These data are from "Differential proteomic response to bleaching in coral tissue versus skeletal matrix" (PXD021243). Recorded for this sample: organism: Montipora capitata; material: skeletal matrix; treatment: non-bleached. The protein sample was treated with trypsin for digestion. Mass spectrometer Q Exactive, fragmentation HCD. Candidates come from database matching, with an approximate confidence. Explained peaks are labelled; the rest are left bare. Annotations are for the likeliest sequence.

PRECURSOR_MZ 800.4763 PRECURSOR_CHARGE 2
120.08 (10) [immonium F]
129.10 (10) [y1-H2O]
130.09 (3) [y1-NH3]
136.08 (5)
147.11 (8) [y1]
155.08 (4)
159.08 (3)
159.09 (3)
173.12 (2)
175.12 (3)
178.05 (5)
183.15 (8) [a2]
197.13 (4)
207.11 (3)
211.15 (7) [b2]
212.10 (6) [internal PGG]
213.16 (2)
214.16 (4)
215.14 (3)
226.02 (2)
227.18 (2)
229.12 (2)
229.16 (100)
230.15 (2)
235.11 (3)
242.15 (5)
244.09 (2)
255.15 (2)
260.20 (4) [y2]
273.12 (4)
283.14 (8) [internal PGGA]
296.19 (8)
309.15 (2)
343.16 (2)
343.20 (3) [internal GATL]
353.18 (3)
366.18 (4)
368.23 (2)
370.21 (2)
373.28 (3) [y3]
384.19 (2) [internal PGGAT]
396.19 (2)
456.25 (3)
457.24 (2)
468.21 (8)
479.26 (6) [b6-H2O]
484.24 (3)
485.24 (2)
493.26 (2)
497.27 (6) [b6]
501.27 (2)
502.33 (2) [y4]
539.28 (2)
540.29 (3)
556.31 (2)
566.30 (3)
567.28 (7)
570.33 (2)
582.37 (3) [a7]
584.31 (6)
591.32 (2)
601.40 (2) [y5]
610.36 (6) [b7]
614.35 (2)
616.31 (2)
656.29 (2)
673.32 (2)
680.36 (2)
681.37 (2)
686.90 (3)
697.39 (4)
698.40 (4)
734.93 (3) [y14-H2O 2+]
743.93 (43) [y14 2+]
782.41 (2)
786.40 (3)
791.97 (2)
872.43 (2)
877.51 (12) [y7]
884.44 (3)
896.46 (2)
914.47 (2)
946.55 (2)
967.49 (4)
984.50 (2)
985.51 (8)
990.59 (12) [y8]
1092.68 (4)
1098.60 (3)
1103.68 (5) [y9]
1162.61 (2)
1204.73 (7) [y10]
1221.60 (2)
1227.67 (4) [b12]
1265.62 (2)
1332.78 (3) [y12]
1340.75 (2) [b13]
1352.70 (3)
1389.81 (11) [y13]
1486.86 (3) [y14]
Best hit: IPGGATLIFEVELIK
Certainty: 0.99
Modified residues: none | Calculated mass: 1598.9283 Da | Share of listed intensity explained: 40% | Precursor neutral mass: 1598.938 Da